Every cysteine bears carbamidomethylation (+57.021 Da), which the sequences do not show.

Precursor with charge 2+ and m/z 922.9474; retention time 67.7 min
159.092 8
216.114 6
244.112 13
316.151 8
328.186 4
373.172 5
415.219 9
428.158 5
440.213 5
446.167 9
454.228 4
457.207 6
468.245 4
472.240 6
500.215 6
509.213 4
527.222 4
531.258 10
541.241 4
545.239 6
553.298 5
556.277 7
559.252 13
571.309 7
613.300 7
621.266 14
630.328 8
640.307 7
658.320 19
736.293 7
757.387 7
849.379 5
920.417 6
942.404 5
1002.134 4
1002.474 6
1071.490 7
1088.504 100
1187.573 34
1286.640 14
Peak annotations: immonium W = 159.092, a2+ = 216.114, SDL internal = 316.151, DLV internal = 328.186, y3-NH3+ = 373.172, SDLV internal = 415.219, b4-H2O+ = 428.158, b4+ = 446.167, PAALD internal = 468.245, a5+ = 531.258, b5-H2O+ = 541.241, b5+ = 559.252, y5+ = 621.266, a6+ = 630.328, b6-H2O+ = 640.307, b6+ = 658.320, y6+ = 736.293, b7+ = 757.387, y7+ = 849.379, y8+ = 920.417, y10+ = 1088.504, y11+ = 1187.573, y12+ = 1286.640
Peptide matches:
- GWSDLVVPAALDCANEK	almost certain, 99%
Theoretical neutral mass: 1843.8774 Da; Mass error: +1.5 ppm; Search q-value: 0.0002; Source protein: Sulfhydryl oxidase (PSYICH_LOCUS12, A0A9P0CI35); Residues: 93-109; Taxon: Psylliodes chrysocephalus; Observed mass: 1843.880 Da; Order not fixed by the main ion series: G1-D4, P8-A9, C13-K17

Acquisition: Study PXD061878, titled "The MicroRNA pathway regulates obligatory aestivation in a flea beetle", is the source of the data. The origin of the sample is Psylliodes chrysocephalus. Recorded for this sample: material: whole body, adult females (pool of 4). Peptides were produced with trypsin as the protease. Instrument: Q Exactive, HCD.